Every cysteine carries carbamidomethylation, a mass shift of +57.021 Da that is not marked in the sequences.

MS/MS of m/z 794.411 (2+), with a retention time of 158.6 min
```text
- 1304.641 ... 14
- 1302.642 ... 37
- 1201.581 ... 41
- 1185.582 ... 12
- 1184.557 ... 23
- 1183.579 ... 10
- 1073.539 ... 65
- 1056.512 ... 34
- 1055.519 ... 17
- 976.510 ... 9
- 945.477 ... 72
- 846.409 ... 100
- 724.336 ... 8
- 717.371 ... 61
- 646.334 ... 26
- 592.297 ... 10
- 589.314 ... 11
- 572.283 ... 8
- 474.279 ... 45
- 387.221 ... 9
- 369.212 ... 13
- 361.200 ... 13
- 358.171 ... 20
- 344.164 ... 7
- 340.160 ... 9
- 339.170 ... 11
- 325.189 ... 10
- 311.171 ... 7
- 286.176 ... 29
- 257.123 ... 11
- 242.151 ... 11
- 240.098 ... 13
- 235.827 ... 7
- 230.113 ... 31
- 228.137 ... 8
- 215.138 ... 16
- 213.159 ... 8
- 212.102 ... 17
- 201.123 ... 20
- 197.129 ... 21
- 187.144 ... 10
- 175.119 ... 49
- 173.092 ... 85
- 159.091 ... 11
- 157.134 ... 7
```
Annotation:
m/z 175.119: y1 +R
m/z 361.200: y2 +W
m/z 474.279: y3 +I
m/z 589.314: y4 +D
m/z 646.334: y5 +G
m/z 717.371: y6 +A
m/z 846.409: y7 +E
m/z 945.477: y8 +V
m/z 1073.539: y9 +Q
m/z 1201.581: y10 +Q
m/z 1302.642: y11 +T
m/z 173.092: b2 +TA
m/z 286.176: b3 +L
m/z 387.221: b4 +T
m/z 572.283: y4-NH3
m/z 1055.519: y9-H2O
m/z 1056.512: y9-NH3
m/z 1183.579: y10-H2O
m/z 1184.557: y10-NH3
m/z 592.297: y10-H2O²⁺
m/z 369.212: b4-H2O
m/z 187.144: int LT-CO
m/z 197.129: int LT-H2O
m/z 212.102: int TQ-H2O
m/z 215.138: int LT
m/z 230.113: int TQ
m/z 257.123: int QQ
m/z 340.160: int TQQ-H2O
m/z 358.171: int TQQ
m/z 159.091: imm W
Putative peptide: TALTQQVEAGDIWR
How sure: 99%
Not ruled out: none found
Mods: none | Formula: C69H110N20O23 | Theoretical neutral mass: 1586.8053 Da | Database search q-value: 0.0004 | From protein: Isocitrate dehydrogenase [NADP] (icdA, Q1LGX5) | Taxon: Cupriavidus metallidurans | Termini: one end was not made by the enzyme | Stretches of unproven order: T1-A2

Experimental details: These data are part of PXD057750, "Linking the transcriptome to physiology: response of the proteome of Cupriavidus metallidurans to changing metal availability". The sample analysed here came from Cupriavidus metallidurans CH34. Proteins were proteolysed with trypsin. Fragment spectra were generated by HCD and measured on Orbitrap Exploris 480.